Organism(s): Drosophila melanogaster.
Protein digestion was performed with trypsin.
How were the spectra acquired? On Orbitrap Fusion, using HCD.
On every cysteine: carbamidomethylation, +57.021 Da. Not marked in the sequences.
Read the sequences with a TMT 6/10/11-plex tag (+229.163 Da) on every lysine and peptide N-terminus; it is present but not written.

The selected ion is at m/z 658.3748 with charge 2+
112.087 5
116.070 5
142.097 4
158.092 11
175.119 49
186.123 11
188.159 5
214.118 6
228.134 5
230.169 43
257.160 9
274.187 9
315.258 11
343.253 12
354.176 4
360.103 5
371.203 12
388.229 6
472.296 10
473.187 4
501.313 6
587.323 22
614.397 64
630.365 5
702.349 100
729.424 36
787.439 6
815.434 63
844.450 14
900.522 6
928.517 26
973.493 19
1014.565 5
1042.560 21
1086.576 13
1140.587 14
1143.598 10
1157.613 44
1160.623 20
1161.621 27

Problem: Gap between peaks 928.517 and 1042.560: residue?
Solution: Observed 114.043, residue mass 114.043, matched to asparagine (N).

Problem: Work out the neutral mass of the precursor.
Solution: 1314.735 Da. Working: subtract the proton mass 1.00728 from the m/z, then multiply by 2.

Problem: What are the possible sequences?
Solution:
- LEDDLLNVR: high

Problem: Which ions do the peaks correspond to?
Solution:
112.087	Imm-R-NH3
158.092	y1-NH3+
175.119	y1+
186.123	internal NV-CO
214.118	internal NV
228.134	internal LN
230.169	intact tag
257.160	y2-NH3+
274.187	y2+
315.258	a1+
343.253	b1+
360.103	internal EDD
371.203	y3-NH3+
388.229	y3+
472.296	b2+
473.187	internal EDDL
501.313	y4+
587.323	b3+
614.397	y5+
702.349	b4+
729.424	y6+
787.439	a5+
815.434	b5+
844.450	y7+
900.522	a6+
928.517	b6+
973.493	y8+
1014.565	a7+
1042.560	b7+

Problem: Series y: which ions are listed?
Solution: y1, y2, y3, y4, y5, y6, y7 and y8.

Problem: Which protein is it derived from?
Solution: Isoform 9A of Tropomyosin-1, isoforms 9A/A/B (Tm1, P06754-3), residues 256 to 264 (shared; other genes: 1).